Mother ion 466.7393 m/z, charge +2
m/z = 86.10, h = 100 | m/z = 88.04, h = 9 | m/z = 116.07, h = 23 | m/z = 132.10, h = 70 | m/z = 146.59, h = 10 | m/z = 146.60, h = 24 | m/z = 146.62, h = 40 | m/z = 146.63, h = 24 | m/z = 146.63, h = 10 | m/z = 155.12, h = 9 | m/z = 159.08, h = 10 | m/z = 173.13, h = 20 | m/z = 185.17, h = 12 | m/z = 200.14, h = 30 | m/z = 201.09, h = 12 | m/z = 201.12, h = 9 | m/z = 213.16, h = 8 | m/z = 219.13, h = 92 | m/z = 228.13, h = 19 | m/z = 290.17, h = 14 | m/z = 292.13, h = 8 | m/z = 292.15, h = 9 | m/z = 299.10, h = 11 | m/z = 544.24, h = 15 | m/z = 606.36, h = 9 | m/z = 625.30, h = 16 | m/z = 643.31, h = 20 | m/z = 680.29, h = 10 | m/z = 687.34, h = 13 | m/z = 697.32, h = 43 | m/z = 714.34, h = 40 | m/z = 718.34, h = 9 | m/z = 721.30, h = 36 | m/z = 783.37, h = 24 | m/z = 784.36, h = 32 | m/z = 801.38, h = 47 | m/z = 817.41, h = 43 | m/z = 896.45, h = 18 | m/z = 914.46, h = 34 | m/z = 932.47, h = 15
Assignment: NLDNSVASI
Reliability: 0.99
Other possibilities: nothing close
Modifications: none
Formula: C38H65N11O16
Error: +3.2 ppm
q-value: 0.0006
Protein: E3 ubiquitin-protein ligase COP1 (COP1, Q8NHY2)
Taxon: Homo sapiens
Measured neutral mass: 931.464 Da
Assigned peaks:
L/I immonium: 86.10
D immonium: 88.04
y(1): 132.10
int AS: 159.08
a(2): 200.14
y(2)-H2O: 201.12
y(2): 219.13
b(2): 228.13
y(3): 290.17
b(5): 544.24
b(6)-H2O: 625.30
b(6): 643.31
y(7)-H2O: 687.34
b(7)-NH3: 697.32
b(7): 714.34
b(8)-H2O: 783.37
b(8)-NH3: 784.36
b(8): 801.38
prec: 932.47

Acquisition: Sample organism: Homo sapiens. Sample conditions: run type: fraction series; strain: SK-N-MC expressing HLA-A*02:01; material: cells; health: Ewing sarcoma; treatment: untreated; extract: HLA class I peptides (bb7.2 immunoprecipitation); fraction: 7. Undigested sample; no protease applied. What were the spectra measured on? Orbitrap Fusion.